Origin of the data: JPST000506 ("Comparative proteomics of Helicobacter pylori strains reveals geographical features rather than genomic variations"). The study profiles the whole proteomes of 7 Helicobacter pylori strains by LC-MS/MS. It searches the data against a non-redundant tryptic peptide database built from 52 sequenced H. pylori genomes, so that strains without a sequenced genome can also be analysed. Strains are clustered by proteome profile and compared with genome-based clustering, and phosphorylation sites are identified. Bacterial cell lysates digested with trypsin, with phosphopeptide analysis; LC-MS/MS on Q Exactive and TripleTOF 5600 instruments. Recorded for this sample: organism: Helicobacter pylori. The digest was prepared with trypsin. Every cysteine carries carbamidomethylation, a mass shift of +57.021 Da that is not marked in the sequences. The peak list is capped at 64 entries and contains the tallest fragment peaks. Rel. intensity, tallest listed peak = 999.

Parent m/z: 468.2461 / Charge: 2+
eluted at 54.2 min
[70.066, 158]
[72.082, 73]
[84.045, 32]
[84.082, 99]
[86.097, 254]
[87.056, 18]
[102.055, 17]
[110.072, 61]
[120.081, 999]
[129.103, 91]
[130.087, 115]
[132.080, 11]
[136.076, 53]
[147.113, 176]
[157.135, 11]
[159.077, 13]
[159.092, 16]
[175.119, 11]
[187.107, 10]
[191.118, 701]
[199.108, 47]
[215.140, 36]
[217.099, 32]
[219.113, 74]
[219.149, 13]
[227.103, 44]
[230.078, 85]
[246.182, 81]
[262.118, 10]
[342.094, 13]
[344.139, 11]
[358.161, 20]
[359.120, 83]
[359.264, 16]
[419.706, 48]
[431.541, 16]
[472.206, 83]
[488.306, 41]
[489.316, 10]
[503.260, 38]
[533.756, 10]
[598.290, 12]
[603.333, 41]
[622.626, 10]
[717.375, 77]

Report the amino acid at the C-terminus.
Lysine, K.

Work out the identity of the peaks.
immonium V 72.08
immonium E-H2O 84.05
immonium K-NH3 84.08
immonium L/I 86.10
immonium N 87.06
immonium E 102.06
immonium F 120.08
y1-H2O 129.10
y1-NH3 130.09
y1 147.11
a2 191.12
b2 219.11
internal ND 230.08
y2 246.18
internal FN 262.12
internal DEL 358.16
internal NDE 359.12
y3 359.26
internal NDEL 472.21
y4 488.31
y5 603.33
y6 717.38

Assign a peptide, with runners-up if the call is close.
AFNDELVK
Confidence: high
Also possible: nothing close

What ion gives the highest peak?
The ion immonium F accounts for m/z 120.081: the immonium ion of phenylalanine.

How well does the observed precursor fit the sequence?
The m/z calculates to 468.2453, so the error is +1.8 ppm.

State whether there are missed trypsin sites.
Count: 0.

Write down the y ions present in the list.
y1, y2, y3, y4, y5 and y6.